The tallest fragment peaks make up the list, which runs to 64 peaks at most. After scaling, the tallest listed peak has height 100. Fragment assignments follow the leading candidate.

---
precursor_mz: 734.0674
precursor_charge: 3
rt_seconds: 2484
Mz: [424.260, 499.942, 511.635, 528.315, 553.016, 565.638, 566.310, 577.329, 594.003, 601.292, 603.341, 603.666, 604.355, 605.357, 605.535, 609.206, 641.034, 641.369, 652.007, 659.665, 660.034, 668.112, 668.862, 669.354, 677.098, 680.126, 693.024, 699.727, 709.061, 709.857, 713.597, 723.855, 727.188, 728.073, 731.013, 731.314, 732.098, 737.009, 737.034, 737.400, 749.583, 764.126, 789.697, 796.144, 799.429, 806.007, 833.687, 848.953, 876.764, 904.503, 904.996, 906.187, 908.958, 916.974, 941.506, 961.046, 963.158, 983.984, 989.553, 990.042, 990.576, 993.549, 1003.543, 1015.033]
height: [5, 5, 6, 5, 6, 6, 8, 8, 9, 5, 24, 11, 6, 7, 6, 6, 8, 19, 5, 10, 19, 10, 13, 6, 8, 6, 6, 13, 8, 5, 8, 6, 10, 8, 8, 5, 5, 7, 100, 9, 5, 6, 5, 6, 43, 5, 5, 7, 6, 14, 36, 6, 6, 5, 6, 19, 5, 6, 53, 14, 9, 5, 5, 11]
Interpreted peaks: b12^2+ 669.354, b14^2+ +FI 799.429, b16^2+ +PI 904.503, b17^2+ +L 961.046, b18^2+ +G 989.553, p-18^3+ 728.073
Plausible peptides:
1. SKQQTVRLSDGHFIPILGFG	90%
Mods: none
Molecular formula: C100H158N28O28
Cleavages seen: 5 of 19
From protein: Estradiol 17 beta-dehydrogenase 5 (Akr1c6, P70694)

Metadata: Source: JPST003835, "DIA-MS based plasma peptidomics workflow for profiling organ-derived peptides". Material from Mus musculus was analysed. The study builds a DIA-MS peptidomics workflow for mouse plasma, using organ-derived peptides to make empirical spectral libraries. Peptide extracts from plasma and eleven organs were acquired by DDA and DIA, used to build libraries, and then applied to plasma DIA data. Sample details: material: liver; extract: endogenous peptide extract. The samples were not digested with a protease. Acquisition was done on timsTOF HT.